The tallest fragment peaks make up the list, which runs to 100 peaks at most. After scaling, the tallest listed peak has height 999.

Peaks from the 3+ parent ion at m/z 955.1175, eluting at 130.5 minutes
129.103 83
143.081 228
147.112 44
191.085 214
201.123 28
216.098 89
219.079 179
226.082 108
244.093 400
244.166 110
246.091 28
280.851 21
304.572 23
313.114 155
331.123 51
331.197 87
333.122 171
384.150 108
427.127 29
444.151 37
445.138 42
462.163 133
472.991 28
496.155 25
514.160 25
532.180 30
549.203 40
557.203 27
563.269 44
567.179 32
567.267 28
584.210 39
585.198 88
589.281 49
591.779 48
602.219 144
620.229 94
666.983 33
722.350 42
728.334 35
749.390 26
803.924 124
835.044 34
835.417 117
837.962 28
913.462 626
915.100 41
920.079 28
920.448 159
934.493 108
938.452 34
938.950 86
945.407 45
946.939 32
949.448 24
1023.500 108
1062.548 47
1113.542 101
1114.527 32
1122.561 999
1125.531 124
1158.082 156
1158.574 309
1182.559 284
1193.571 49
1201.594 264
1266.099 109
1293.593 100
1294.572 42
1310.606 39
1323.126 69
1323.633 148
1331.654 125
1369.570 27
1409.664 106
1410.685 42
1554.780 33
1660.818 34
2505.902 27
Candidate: SMNESAPTGITDHIVQGPDPNLEESPK (confidence 0.99)
Calculated monoisotopic mass: 2862.3342 Da | Intensity explained: 74% | Protein: OCIA domain-containing protein 1 (OCIAD1, Q9NX40) | Position in protein: 167-193 | Residues the ladder does not order: S1-M2, P7-T8, G9-I10, T11-I14, P18-D19, P20-L22
Fragment matches: y21(2+) = 1122.56, y8 = 913.46, internal NE = 244.09, y22(2+) 13C = 1158.57, y11 = 1182.56, y23(2+) = 1201.59, a2 = 191.09, b2 = 219.08, b3 = 333.12, y22(2+) = 1158.08, internal NES-H2O = 313.11, y25(2+) 13C = 1323.63, b6-H2O = 602.22, b4 = 462.16, y10 = 1125.53, y2 = 244.17, y24(2+) = 1266.10, y19(2+) = 1023.50, internal NE-H2O = 226.08, y13 = 1409.66, y21-H2O(2+) = 1113.54, y12-NH3 = 1293.59, b6 = 620.23, internal NE-CO = 216.10, y3 = 331.20, y1-H2O = 129.10, y25(2+) = 1323.13, internal NES = 331.12, b23-H2O(2+) = 1193.57, y5 = 589.28, y11(2+) = 591.78, y10(2+) = 563.27, y1 = 147.11, b4-NH3 = 445.14, b5 = 549.20, y12 = 1310.61, b4-H2O = 444.15, y17(2+) = 938.45, b5-NH3 = 532.18, internal MN = 246.09, prec-NH3(3+) = 949.45

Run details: Sample: Homo sapiens. Conditions of this sample: material: colorectal tissue, microdissected cells (FFPE); clinical group: adenoma. Fragmented by HCD.